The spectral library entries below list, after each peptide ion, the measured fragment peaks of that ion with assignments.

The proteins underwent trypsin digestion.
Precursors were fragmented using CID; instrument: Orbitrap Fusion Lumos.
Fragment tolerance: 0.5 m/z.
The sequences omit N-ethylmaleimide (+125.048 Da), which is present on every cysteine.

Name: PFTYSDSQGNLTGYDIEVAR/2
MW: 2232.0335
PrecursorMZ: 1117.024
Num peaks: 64
345.13 5 y(3)
474.05 15 y(4)
578.11 5 b(5)-H2O
587.08 23 y(5)
596.16 7 b(5)
675.19 5
693.10 16 b(6)-H2O
702.18 49 y(6)
711.03 18 b(6)
780.05 8 b(7)-H2O
865.14 21 y(7)
890.26 5
908.15 9 b(8)-H2O
908.78 5
922.31 77 y(8)
923.43 6 y(8) isotope
926.09 10 b(8)
948.02 5
965.51 8
985.94 10 y(18)-H2O²⁺
994.90 13 y(18)²⁺
1023.41 100 y(9)
1061.89 8
1068.11 5
1076.81 5
1077.95 6
1080.07 8
1081.15 6
1085.75 6
1090.20 7
1097.18 11 b(10)
1098.46 7
1099.35 15
1107.85 10 precursor-H2O²⁺
1136.54 31 y(10)
1175.32 7
1192.20 8
1193.89 6
1210.34 31 b(11)
1211.16 8 b(11) isotope
1250.55 25 y(11)
1276.51 9
1293.32 9 b(12)-H2O
1294.29 14
1307.65 77 y(12)
1311.56 18 b(12)
1368.52 9 b(13)
1418.56 11 y(13)-NH3
1435.62 11 y(13)
1496.56 5
1514.60 9 b(14)-NH3
1522.76 54 y(14)
1531.57 13 b(14)
1629.60 6 b(15)-NH3
1637.82 27 y(15)
1646.56 22 b(15)
1707.52 5 y(16)-NH3
1724.75 35 y(16)
1759.72 11 b(16)
1887.80 10 y(17)
1888.77 10
1970.81 6
1987.77 10 b(18)
1988.77 10
Estimated confidence: confident

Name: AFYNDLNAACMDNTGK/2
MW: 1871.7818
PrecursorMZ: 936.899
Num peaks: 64
534.10 24 y(5)
665.11 21 y(6)
703.05 24
703.71 18
704.67 35
707.29 27 b(6)-NH3
723.99 19 b(6)
773.75 23
778.98 20
779.65 28
799.13 17
803.18 17
809.19 55
810.33 76
816.37 21
817.84 36
819.09 17
819.90 22
820.94 47
822.38 19
823.34 42
827.49 58
836.53 38
838.23 23 b(7)
865.20 24
882.12 21
887.10 18
888.15 25
889.05 19
892.04 69
893.07 100 y(7)
893.98 16 y(7) isotope
901.40 16 y(15)²⁺
908.24 28
909.20 68 b(8)
914.30 21
914.99 28
918.87 99
927.77 50 precursor-H2O²⁺
946.49 25
963.30 38
964.24 97 y(8)
980.15 39 b(9)
1029.38 19
1035.32 83 y(9)
1046.56 19
1055.53 22
1056.38 35
1063.26 42
1064.28 42
1091.46 16
1138.21 21
1149.35 95 y(10)
1150.42 21 y(10) isotope
1152.92 16
1168.53 19
1169.41 23
1199.44 17
1222.33 21
1262.48 37 y(11)
1298.36 23
1377.66 18 y(12)
1454.54 17 b(12)
1558.72 24
Estimated confidence: confident

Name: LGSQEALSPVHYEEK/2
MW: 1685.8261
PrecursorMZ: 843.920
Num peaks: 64
387.19 9
395.96 7
472.15 12
498.23 8 b(5)-NH3
514.92 8 b(5)
550.96 11
568.18 21 y(4) or b(6)-H2O
586.00 27 b(6)
645.25 8
655.21 17
660.33 7
664.09 8
670.31 21
671.16 9
681.02 22
699.05 25 b(7)
700.11 10 b(7) isotope
705.08 39 y(5)
706.55 7
711.60 13
723.11 8
727.44 8
749.44 7
758.07 9
758.70 10 y(13)²⁺
767.90 15
770.48 7
778.41 11
779.64 15
780.69 7
786.26 23 b(8)
803.36 8
807.95 13
814.29 7
816.92 10
825.68 21
826.52 12
834.93 24 precursor-H2O²⁺
901.19 100 y(7)
902.86 7
939.33 11
964.18 8
969.90 9
988.43 81 y(8)
996.24 9
997.47 15
998.40 13
999.53 15
1000.35 9
1001.08 11
1002.06 7
1099.13 14
1100.30 7
1101.31 51 y(9)
1119.32 11 b(11)
1154.65 8
1172.44 40 y(10)
1198.35 7
1202.55 8
1282.50 16 b(12)
1284.27 8 y(11)-NH3
1301.54 13 y(11)
1411.70 22
1540.45 13 b(14)
Estimated confidence: confident

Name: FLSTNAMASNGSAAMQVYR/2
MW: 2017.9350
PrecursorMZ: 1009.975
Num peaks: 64
338.13 14 y(2)
437.07 20 y(3)
565.17 41 y(4)
617.09 10 b(6)-NH3
634.25 13 b(6)
696.14 50 y(5)
728.92 13 y(14)²⁺
747.24 14 b(7)-H2O
748.03 13
765.11 9 b(7)
767.12 55 y(6)
804.21 14
805.20 10
806.27 13
819.17 11 b(8)-NH3
836.21 24 b(8)
838.18 33 y(7)
854.44 9
870.99 17
873.97 9
875.02 8
877.22 11
879.69 26 y(17)²⁺
888.26 9
891.22 10
905.21 10 b(9)-H2O
925.25 18 y(8)
949.28 11
965.13 9
969.50 8
973.96 18
982.35 69 y(9)
987.31 19
991.92 62
1000.69 16 precursor-H2O²⁺
1096.44 41 y(10)
1104.19 9
1105.37 14
1106.46 16
1107.53 13
1108.39 23
1109.52 25
1110.64 21
1111.70 12
1112.97 13
1163.19 8
1183.48 100 y(11)
1198.68 13
1199.57 9
1217.58 10
1234.45 16 b(13)-H2O
1237.42 8 y(12)-NH3
1252.47 8 b(13)
1254.56 95 y(12)
1323.65 15 b(14)
1385.66 60 y(13)
1436.43 11 b(15)-H2O
1454.51 13 b(15)
1456.59 25 y(14)
1570.57 17 y(15)
1582.61 9 b(16)
1664.67 13 b(17)-NH3
1681.70 12 b(17)
1844.79 15 b(18)
Estimated confidence: confident